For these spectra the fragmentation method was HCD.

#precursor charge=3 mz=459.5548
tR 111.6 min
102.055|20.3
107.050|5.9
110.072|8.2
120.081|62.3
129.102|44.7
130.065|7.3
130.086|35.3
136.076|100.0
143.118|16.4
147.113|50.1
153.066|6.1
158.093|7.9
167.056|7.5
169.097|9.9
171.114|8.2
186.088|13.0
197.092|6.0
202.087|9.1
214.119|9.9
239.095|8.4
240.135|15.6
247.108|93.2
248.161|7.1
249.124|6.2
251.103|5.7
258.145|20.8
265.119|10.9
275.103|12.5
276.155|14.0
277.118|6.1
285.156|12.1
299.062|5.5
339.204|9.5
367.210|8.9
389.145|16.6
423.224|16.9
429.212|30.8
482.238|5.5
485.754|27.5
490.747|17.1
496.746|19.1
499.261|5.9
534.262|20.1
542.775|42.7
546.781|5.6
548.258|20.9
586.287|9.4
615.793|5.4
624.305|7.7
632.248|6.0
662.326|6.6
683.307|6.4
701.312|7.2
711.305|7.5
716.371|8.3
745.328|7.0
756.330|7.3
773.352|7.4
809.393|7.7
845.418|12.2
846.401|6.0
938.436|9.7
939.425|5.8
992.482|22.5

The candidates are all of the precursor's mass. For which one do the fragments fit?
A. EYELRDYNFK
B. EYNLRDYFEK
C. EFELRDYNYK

B; EYNLRDYFEK.

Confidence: secure
Identified fragments:
| m/z | ion |
|---|---|
| 147.11 | y1 |
| 276.16 | y2 |
| 423.22 | y3 |
| 586.29 | y4 |
| 701.31 | y5 |
| 429.21 | y6^2 |
| 485.75 | y7^2 |
| 542.78 | y8^2 |
| 624.31 | y9^2 |
| 129.10 | y1-18 |
| 130.09 | y1-17 |
| 258.15 | y2-18 |
| 683.31 | y5-18 |
| 534.26 | y8-17^2 |
| 615.79 | y9-17^2 |
| 275.10 | b2-18 |
| 389.15 | b3-18 |
| 773.35 | b6-18 |
| 102.06 | a1 |
| 265.12 | a2 |
| 249.12 | FE-28 internal |
| 277.12 | FE internal |
| 499.26 | NLRD internal |
| 120.08 | imm. F |
| 136.08 | imm. Y |